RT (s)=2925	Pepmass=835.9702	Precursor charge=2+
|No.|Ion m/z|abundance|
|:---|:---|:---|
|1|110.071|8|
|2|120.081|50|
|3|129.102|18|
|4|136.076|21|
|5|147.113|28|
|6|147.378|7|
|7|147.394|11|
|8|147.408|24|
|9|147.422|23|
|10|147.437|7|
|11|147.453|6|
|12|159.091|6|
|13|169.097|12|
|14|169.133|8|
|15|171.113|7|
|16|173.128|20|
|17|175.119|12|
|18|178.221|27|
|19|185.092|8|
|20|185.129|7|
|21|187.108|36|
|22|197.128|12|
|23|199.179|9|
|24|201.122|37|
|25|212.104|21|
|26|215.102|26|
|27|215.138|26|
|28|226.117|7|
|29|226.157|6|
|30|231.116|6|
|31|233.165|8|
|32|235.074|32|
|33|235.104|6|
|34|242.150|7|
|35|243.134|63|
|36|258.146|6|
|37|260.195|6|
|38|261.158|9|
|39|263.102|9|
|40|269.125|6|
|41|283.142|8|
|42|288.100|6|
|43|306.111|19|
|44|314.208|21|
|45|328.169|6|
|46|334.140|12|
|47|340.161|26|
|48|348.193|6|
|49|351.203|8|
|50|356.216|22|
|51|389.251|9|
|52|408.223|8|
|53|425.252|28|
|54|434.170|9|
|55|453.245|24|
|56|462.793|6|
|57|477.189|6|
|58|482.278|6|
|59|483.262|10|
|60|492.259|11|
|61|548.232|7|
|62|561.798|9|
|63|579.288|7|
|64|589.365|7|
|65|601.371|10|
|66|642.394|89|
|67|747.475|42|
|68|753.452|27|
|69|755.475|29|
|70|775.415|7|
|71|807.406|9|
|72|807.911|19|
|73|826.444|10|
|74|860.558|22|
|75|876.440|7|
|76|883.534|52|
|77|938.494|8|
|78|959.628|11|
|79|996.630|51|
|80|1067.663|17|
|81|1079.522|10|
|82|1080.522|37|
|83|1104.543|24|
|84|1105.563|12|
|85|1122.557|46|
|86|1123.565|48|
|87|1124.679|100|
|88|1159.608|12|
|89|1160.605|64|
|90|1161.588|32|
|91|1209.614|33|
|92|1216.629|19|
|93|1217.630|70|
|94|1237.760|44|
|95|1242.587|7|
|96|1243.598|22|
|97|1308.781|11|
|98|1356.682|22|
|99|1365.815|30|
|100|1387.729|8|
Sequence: M[Oxidation]SAGALGALQLPGVLTR
Assignment confidence: 0.99
Precursor error: +4.4 ppm
Backbone bonds with an ion: 11 of 16
Fragment matches:
- 1124.68: y11
- 642.39: y6
- 883.53: y8
- 996.63: y9
- 1237.76: y12
- 235.07: b2
- 1365.82: y14
- 755.48: y7
- 753.45: y16-H2O^2
- 314.21: internal-VLT
- 306.11: b3
- 1067.66: y10
- 175.12: y1
- 483.26: b6-CH4SO
- 389.25: y3
- 434.17: b5
- 242.15: internal-GAL
- 288.10: b3-H2O

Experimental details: Experimental condition: run type: standard; material: synthetic tryptic peptide pool. Spectra from Orbitrap Fusion ETD, fragmentation method HCD. The peptides are synthetic standards.